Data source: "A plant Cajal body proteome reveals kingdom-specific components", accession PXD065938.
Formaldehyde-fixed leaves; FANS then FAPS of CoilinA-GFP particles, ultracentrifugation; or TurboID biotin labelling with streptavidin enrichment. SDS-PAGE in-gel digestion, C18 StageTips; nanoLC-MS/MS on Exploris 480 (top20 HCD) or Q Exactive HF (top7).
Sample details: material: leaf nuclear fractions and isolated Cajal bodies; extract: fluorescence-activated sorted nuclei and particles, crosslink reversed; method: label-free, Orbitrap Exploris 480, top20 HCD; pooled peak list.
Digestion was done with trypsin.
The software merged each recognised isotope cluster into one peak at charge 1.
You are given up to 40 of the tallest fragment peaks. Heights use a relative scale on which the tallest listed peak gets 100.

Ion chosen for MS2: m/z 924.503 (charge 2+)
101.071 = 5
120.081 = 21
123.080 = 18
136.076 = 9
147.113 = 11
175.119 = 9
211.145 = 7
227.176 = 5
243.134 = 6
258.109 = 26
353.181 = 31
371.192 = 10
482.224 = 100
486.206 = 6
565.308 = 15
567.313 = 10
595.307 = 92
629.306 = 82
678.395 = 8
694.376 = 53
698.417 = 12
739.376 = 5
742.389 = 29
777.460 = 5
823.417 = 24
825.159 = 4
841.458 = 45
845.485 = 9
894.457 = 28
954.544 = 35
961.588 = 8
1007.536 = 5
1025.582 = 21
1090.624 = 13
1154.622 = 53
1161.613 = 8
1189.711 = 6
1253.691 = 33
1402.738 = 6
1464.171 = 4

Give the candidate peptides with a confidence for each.
1. [Gln->pyro-Glu]-QIQELVEAIVLPM[Oxidation]THK (0.99)

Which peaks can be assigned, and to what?
482.224 is b4, 595.307 is b5, 629.306 is y5, 694.376 is b6, 1154.622 is y10, 841.458 is y7, 954.544 is y8, 1253.691 is y11, 353.181 is b3, 742.389 is y6, 894.457 is b8, 258.109 is int QE, 823.417 is b7, 1025.582 is y9, 565.308 is y5-CH4SO, 1090.624 is y10-CH4SO, 147.113 is y1, 371.192 is int IQE, 567.313 is a5, 678.395 is y6-CH4SO, 961.588 is y9-CH4SO, 211.145 is int LP, 243.134 is int EL, 777.460 is y7-CH4SO, 101.071 is immonium Q, 1007.536 is b9

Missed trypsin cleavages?
Zero.